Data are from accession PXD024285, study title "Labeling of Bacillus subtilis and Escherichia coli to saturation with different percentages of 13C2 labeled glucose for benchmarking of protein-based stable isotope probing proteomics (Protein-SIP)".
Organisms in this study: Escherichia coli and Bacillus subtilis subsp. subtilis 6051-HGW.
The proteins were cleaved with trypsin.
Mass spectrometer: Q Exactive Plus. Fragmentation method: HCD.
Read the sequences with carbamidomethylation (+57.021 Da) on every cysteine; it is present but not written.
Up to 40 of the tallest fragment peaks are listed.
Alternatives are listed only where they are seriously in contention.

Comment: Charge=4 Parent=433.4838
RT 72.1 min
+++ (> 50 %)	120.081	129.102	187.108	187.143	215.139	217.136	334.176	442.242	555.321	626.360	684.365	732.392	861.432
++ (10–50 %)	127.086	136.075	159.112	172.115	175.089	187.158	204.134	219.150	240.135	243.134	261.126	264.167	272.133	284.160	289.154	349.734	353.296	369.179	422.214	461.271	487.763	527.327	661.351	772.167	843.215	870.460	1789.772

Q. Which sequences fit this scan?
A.
1) DRIGLAMIEAAEKEGK	0.99

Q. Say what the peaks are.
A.
y(2) 204.134
y(4) 461.271
y(6) 661.351
y(7) 732.392
y(8) 861.432
y(9) 2+ 487.763
b(2) 272.133
b(4) 442.242
b(5) 555.321
b(6) 626.360
y(1)-H2O 129.102
y(2)-NH3 187.108
y(8)-H2O 2+ 422.214
a(5) 527.327